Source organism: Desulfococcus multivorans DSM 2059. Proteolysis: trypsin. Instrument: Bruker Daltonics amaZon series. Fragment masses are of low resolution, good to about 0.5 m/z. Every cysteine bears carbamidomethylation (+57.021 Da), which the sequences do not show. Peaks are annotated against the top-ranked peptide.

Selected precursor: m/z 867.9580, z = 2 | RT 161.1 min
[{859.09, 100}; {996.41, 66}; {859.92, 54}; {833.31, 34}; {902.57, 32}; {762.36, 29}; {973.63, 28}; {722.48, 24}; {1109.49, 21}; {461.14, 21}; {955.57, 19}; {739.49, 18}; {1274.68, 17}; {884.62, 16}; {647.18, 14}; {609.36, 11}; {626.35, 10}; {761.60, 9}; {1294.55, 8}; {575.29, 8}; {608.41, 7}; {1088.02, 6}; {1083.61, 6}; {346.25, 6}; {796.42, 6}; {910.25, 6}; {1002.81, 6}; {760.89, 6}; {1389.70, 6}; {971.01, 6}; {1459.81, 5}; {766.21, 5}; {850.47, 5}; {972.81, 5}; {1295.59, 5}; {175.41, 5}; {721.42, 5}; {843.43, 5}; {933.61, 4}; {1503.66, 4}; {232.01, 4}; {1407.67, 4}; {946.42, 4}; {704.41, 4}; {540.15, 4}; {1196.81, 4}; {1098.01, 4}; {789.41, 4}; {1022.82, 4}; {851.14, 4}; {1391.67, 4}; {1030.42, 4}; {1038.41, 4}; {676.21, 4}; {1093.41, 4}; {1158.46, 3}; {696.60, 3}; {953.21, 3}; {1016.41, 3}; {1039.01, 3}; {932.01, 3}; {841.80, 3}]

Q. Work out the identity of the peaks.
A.
232.01 y2 +GR
346.25 y3 +N
461.14 y4 +D
647.18 y5 +W
762.36 y6 +D
833.31 y7 +A
996.41 y8 +Y
1109.49 y9 +I
1294.55 y11 +NA
1407.67 y12 +L
704.41 y12++
760.89 y13++ +L
626.35 b6
739.49 b7 +I
902.57 b8 +Y
973.63 b9 +A
1274.68 b11 +DW
608.41 b6-H2O
609.36 b6-NH3
721.42 b7-H2O
722.48 b7-NH3
884.62 b8-H2O
955.57 b9-H2O
859.09 precursor-H2O++
1295.59 y11 13C

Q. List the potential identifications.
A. TLLLNAIYADWDNGR, probability 0.99

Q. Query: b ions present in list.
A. b6, b7, b8, b9 and b11.

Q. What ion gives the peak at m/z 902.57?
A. At m/z 902.57: b8, corresponding to the first 8 residues (TLLLNAIY), charge 1+.

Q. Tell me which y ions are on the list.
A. y2, y3, y4, y5, y6, y7, y8, y9, y11, y12 and y13.